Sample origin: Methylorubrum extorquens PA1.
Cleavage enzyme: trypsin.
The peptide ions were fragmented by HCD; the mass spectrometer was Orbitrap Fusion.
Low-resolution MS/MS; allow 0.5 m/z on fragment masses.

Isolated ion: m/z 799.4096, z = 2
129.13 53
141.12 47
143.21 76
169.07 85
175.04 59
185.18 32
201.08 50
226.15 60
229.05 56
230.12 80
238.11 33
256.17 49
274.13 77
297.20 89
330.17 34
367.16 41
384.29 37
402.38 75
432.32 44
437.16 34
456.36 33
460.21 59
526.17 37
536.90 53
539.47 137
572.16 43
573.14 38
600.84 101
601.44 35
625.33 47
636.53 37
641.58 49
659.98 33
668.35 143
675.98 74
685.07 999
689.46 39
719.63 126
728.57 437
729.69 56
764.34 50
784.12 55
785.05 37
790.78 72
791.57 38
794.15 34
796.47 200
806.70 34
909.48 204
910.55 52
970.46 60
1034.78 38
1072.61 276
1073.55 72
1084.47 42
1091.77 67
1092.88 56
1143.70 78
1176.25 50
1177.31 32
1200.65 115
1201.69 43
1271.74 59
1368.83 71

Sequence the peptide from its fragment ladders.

Precursor record: m/z 799.4096 | charge 2+ | neutral mass 1596.805 Da.

Stepping through the y ions from the C-terminus, beginning from water plus a proton (19.018):
y1 175.04: +156.02 = R
y2 274.13: +99.09 = V
y3 402.38: +128.25 = K/Q
y4 539.47: +137.09 = H
y5 668.35: +128.88 = E
y6 796.47: +128.12 = K/Q
y7 909.48: +113.01 = L/I
y8 1072.61: +163.13 = Y
y9 1143.70: +71.09 = A
y10 1200.65: +56.95 = G
y11 1271.74: +71.09 = A
y12 1368.83: +97.09 = P
How far from the last y ion to MH+? 228.98 = a gap that fits D + N, or K/Q + T (order open)

b fragments, read from the N-terminus, starting with one proton (1.007):
b2 143.21: +142.20 = a mass that would fit A + A
b3 230.12: +86.91 = S
b(n) 526.17: +296.05 = residues not identified by this step
b(n) 689.46: +163.29 = Y

From these steps alone: <gap 142.20>SPAGAYL(K/Q)EH(K/Q)VR. Read L as L or I.

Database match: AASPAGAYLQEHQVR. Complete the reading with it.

AA weighs 142.074, for the gap of 142.20.
Calculated mass 1596.801 Da; observed 1596.805 Da.

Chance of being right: 99%
Explained peaks:
- y1 +R, 175.04
- y2 +V, 274.13
- y3 +Q, 402.38
- y4 +H, 539.47
- y5 +E, 668.35
- y6 +Q, 796.47
- y7 +L, 909.48
- y8 +Y, 1072.61
- y8++, 536.90
- y9 +A, 1143.70
- y10 +G, 1200.65
- y10++, 600.84
- y11 +A, 1271.74
- y11++, 636.53
- y12 +P, 1368.83
- y12++, 685.07
- y13++ +S, 728.57
- b2 +AA, 143.21
- b3 +S, 230.12
- b7, 526.17
- b8 +Y, 689.46
- y2-H2O, 256.17
- y3-H2O, 384.29
- y13-H2O++, 719.63
- b6-H2O, 437.16
- y7 iso1, 910.55
- y8 iso1, 1073.55
- y10 iso1, 1201.69